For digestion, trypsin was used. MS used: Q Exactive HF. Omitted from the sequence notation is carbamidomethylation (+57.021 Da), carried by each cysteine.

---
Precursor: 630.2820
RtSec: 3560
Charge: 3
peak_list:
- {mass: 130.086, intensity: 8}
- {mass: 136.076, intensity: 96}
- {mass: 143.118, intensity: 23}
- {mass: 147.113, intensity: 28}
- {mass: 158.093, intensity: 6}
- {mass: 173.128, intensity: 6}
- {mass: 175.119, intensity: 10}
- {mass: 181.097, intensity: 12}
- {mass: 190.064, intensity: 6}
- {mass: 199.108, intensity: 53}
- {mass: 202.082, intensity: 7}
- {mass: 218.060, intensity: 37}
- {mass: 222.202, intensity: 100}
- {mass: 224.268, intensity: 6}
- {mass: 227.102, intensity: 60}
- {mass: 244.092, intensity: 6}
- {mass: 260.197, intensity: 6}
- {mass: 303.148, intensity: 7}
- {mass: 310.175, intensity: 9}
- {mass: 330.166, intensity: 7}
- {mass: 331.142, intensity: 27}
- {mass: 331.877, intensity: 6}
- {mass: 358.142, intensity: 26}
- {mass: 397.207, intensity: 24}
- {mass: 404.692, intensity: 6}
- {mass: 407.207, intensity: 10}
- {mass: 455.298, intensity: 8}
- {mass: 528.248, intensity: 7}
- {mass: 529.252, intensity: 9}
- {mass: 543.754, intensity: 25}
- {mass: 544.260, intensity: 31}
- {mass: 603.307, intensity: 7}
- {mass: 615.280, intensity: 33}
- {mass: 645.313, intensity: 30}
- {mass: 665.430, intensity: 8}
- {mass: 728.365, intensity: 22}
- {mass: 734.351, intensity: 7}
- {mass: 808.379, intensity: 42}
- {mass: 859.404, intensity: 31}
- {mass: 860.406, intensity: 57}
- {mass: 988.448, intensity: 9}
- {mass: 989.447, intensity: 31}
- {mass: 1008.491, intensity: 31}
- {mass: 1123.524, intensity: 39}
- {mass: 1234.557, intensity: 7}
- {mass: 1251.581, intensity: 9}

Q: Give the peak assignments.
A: [(136.076, "Imm-Y"), (158.093, "y1-NH3+"), (175.119, "y1+"), (190.064, "a2+"), (218.060, "b2+"), (303.148, "a3+"), (331.142, "b3+"), (404.692, "y6++"), (407.207, "y3+"), (544.260, "y4+"), (645.313, "y5+"), (808.379, "y6+"), (1008.491, "y8+"), (1123.524, "y9+"), (1234.557, "y10-NH3+"), (1251.581, "y10+")]

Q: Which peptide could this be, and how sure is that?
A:
* CGISGYQDSLYTHTMR, probability 99%
Likely co-fragmented peptide: GDPEMISMSYK [z=2] - y1+ 147.113, y2+ 310.175, y3+ 397.207, y4+ 528.248, y5+ 615.280, y6+ 728.365, y7+ 859.404, y8+ 988.448